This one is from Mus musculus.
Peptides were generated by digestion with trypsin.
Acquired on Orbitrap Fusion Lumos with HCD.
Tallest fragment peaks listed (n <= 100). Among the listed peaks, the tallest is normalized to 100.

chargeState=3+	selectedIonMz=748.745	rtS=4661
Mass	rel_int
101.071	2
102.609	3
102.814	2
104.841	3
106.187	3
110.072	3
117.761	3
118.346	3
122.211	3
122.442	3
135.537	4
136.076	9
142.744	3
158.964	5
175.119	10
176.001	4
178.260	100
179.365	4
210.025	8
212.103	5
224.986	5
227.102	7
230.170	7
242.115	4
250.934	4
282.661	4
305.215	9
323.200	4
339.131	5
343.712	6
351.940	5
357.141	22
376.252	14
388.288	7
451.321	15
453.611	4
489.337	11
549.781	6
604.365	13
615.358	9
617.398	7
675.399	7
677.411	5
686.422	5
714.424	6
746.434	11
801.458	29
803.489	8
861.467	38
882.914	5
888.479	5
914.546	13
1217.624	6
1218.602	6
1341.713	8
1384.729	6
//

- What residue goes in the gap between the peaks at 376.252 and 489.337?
  It works out to 113.085, which fits leucine or isoleucine (L/I) (residue mass 113.084).

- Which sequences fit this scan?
  [TMTpro]-ALN[Deamidated]AADPGSDLLSVQALQR (prob. 0.99)

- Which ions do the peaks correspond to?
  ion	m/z
y1	175.119
y5	615.358
y6	714.424
y7	801.458
y8	914.546
b1	376.252
b2	489.337
b3	604.365
b4	675.399
b5	746.434
b6	861.467
int(PGS)	242.115
int(DPGS)	357.141
imm. Q	101.071
tag ion	305.215

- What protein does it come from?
  Spectrin alpha chain, erythrocytic 1 (Spta1, P08032), residues 1203 to 1221.